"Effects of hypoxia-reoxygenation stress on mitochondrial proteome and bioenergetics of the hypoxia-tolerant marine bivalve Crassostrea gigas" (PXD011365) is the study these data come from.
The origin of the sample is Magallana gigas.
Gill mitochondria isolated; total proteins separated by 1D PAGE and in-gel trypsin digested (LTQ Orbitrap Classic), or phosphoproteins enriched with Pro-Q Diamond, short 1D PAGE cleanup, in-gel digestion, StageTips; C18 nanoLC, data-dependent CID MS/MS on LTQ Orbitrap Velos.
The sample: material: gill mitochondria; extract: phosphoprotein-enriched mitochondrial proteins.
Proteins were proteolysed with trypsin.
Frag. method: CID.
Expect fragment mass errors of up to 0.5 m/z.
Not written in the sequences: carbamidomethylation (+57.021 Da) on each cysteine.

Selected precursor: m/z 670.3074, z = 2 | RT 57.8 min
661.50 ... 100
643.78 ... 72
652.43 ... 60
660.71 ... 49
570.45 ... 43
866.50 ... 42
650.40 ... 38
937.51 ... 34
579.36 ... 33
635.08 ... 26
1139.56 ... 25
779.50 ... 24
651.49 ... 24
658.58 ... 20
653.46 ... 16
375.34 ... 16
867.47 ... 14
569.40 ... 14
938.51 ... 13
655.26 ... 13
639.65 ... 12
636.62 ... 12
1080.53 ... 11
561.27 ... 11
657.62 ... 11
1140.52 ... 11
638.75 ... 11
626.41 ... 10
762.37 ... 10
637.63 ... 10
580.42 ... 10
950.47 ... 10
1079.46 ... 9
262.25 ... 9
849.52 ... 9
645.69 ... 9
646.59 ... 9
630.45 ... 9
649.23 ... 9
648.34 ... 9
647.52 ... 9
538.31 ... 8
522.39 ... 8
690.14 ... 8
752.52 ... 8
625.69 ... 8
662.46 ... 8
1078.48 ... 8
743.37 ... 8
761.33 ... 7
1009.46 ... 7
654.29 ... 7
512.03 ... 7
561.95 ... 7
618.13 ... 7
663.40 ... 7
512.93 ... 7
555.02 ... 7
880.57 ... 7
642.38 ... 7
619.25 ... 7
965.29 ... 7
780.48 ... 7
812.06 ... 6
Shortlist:
* AEN(+0.98)SASEAGFISR (prob. 0.95)
Chemical formula: C55H86N16O23
Calculated monoisotopic mass: 1338.6052 Da
Precursor error: -3.7 ppm
Share of listed intensity explained: 47%
Bonds covered: 10 of 12
Protein match: Cytochrome b5 heme-binding domain-containing protein (A0A8W8L5J0)
Position in protein: 2-14
Taxon: Magallana gigas
Residues whose order the peaks leave open: N3-S4, S12-R13
Peak annotations: 262.25 y2 | 375.34 y3 | 522.39 y4 | 561.27 b6 | 570.45 y11++ | 579.36 y5 | 580.42 y5 iso1 | 635.08 y12++ | 650.40 y6 | 661.50 precursor-H2O++ | 743.37 b8-H2O | 761.33 b8 | 779.50 y7 | 780.48 y7 iso1 | 866.50 y8 | 867.47 y8 iso1 | 937.51 y9 | 938.51 y9 iso1 | 965.29 b10 | 1078.48 b11 | 1139.56 y11 | 1140.52 y11 iso1